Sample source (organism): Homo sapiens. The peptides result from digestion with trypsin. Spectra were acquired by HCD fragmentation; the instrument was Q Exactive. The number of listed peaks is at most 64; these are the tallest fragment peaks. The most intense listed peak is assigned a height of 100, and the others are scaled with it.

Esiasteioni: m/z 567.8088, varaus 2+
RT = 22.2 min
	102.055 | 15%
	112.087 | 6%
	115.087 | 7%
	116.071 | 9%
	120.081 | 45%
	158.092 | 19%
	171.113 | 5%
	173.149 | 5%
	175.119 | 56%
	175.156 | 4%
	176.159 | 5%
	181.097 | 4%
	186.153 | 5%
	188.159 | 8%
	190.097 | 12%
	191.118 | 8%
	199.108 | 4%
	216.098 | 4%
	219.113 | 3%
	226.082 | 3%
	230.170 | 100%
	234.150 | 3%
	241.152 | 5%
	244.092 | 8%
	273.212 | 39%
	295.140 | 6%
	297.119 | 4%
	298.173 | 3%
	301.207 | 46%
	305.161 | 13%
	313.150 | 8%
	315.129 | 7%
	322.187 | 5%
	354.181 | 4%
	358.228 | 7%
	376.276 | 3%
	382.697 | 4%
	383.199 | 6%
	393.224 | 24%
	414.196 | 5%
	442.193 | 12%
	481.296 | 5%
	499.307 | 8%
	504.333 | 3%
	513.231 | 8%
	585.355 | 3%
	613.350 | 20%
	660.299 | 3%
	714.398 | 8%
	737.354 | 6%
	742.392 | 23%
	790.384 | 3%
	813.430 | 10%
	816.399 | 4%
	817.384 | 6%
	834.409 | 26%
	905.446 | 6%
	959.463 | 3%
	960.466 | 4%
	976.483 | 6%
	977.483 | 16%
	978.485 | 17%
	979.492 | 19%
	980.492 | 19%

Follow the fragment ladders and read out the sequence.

The precursor, m/z 567.8088 with charge state 2+, has neutral mass 1133.603 Da.

y series, C-terminal end first, starting from the mass of water plus a proton (19.018):
y1 175.119: +156.101 = R
y2 322.187: +147.068 = F
y3 393.224: +71.037 = A
y ion 737.354: +344.130 = residues left unassigned
y ion 834.409: +97.055 = P
What remains between the final y ion and the whole peptide (MH+)? 300.20 = A with the terminal +229.16

b series | from N-terminus | start H+ (1.007):
b1 301.207: +300.200 = A with the terminal +229.16
b3 499.307: +198.100 = a gap consistent with P + T
b4 613.350: +114.043 = N
b5 742.392: +129.042 = E
b6 813.430: +71.038 = A
Remainder from the last b ion to MH+ minus water: 303.17 = a gap consistent with F + R

Across the two ladders, b 499.307 to the complement of y 737.354: 101.04 = T

Peptide match [TMT6plex]-APTNEAFR; calc. mass 1133.603 Da.

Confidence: 99%
Explained peaks: 175.119 y1, 322.187 y2, 393.224 y3, 737.354 y6, 834.409 y7, 301.207 b1, 499.307 b3, 613.350 b4, 742.392 b5, 813.430 b6, 158.092 y1-NH3, 305.161 y2-NH3, 816.399 y7-H2O, 817.384 y7-NH3, 481.296 b3-H2O, 273.212 a1, 585.355 a4, 714.398 a5, 171.113 int PT-CO, 181.097 int PT-H2O, 191.118 int AF-CO, 199.108 int PT, 216.098 int TN, 219.113 int AF, 226.082 int NE-H2O, 244.092 int NE, 295.140 int PTN-H2O, 297.119 int NEA-H2O, 313.150 int PTN, 315.129 int NEA, 442.193 int PTNE, 513.231 int PTNEA, 660.299 int PTNEAF, 102.055 immonium E, 112.087 immonium R-NH3, 120.081 immonium F, 230.170 cleaved tag